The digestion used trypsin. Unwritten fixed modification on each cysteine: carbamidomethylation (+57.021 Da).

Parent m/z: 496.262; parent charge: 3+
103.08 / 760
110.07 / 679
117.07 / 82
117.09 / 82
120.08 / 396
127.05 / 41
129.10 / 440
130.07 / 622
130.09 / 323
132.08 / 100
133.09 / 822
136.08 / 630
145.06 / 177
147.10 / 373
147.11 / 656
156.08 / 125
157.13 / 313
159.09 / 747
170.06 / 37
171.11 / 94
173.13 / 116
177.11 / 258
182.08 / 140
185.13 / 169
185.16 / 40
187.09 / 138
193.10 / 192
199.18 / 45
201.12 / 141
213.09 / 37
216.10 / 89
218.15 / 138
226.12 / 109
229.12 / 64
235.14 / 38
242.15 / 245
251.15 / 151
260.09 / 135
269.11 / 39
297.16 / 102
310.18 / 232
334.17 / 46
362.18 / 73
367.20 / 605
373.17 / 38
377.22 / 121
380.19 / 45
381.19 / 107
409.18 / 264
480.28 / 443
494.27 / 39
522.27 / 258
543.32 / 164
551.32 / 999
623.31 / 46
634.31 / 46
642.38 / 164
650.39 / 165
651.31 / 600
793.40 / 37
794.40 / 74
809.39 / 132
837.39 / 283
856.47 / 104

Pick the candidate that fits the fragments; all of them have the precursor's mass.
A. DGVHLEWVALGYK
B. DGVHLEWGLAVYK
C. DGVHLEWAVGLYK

A.

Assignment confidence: 99%
Fragment matches: 147.11 y1+; 310.18 y2+; 367.20 y3+; 480.28 y4+; 551.32 y5+; 650.39 y6+; 409.18 b4+; 522.27 b5+; 651.31 b6+; 837.39 b7+; 129.10 y1-H2O+; 130.09 y1-NH3+; 145.06 a2+; 381.19 a4+; 494.27 a5+; 623.31 a6+; 809.39 a7+; 157.13 AL-CO internal; 171.11 VA internal; 185.13 AL internal; 242.15 ALG internal; 251.15 HL internal; 334.17 LGY internal; 362.18 HLE-H2O internal; 380.19 HLE internal; 110.07 Imm-H; 136.08 Imm-Y; 159.09 Imm-W